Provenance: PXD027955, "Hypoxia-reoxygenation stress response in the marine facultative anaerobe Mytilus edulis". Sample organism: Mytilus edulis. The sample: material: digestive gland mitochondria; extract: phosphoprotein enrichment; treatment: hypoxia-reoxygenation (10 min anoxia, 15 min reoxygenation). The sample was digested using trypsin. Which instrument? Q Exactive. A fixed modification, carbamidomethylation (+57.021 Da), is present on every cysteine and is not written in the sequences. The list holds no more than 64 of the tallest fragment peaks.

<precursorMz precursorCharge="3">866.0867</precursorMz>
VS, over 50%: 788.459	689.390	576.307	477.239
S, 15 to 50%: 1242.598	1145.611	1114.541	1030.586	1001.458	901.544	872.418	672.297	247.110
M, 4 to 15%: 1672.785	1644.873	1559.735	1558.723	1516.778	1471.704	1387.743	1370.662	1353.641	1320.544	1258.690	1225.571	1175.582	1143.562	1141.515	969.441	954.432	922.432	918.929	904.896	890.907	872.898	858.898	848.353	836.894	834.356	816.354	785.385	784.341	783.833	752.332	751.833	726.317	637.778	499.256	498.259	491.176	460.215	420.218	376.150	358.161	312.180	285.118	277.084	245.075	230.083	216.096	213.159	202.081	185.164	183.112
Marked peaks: 420.22 = y4, 477.24 = y5 +G, 576.31 = y6 +V, 689.39 = y7 +L, 788.46 = y8 +V, 901.54 = y9 +I, 1030.59 = y10 +E, 1145.61 = y11 +D, 1258.69 = y12 +I, 1387.74 = y13 +E, 1516.78 = y14 +E, 1644.87 = y15 +K, 247.11 = b2 +VM(+15.99), 376.15 = b3 +E, 491.18 = b4 +D, 726.32 = b12^2, 783.83 = b13^2 +D, 848.35 = b14^2 +E, 904.90 = b15^2 +I, 954.43 = b16^2 +V, 460.22 = y5-NH3, 183.11 = b2-CH4SO, 1320.54 = b11-H2O, 185.16 = internal-IV-CO, 202.08 = internal-GGS, 213.16 = internal-IV, 245.08 = internal-ED, 277.08 = internal-M(+15.99)E, 358.16 = internal-EID, 784.34 = b13^2 13C
ID: VM(+15.99)EDADM(+15.99)KKEEIDEIVLVGGSTR
Confidence: 0.99
Precursor mass error: -1.0 ppm; Share of listed intensity explained: 66%; Observed mass: 2595.238 Da